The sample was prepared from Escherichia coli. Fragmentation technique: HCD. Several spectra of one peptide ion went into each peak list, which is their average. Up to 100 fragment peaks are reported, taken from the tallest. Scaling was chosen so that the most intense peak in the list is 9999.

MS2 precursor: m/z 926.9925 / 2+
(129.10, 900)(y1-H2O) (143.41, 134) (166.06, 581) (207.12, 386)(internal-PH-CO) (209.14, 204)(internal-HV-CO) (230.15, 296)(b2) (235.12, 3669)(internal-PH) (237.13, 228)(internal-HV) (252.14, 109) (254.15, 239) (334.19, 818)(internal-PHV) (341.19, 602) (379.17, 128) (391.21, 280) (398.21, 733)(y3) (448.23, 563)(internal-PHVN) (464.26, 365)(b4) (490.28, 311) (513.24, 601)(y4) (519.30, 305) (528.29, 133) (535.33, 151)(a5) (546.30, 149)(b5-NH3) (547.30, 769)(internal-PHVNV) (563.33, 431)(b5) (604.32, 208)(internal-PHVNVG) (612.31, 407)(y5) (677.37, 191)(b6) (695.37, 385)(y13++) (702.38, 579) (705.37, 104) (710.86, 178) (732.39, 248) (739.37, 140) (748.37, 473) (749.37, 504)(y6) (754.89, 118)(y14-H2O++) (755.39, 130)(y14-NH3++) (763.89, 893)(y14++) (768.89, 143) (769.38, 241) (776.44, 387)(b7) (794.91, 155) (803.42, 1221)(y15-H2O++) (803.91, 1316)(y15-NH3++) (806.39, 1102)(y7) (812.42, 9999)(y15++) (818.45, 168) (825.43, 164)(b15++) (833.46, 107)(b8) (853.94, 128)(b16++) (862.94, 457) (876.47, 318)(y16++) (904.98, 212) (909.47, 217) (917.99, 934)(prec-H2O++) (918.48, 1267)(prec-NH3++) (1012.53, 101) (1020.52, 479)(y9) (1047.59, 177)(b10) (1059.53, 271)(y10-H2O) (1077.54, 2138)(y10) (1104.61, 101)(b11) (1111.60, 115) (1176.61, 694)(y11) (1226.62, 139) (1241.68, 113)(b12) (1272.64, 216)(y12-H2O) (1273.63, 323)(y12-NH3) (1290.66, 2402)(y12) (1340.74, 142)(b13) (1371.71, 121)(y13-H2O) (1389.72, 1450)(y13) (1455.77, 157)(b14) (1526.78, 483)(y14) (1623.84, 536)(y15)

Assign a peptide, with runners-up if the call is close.
#1 TKPHVNVGTIGHVDH[Carbamidomethyl]GK (very likely, 95%)

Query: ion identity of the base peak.
You are looking at y15++ at m/z 812.42, which corresponds to the last 15 residues (PHVNVGTIGHVDHGK), charge 2+.

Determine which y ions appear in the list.
y3, y4, y5, y6, y7, y9, y10, y11, y12, y13, y14, y15 and y16.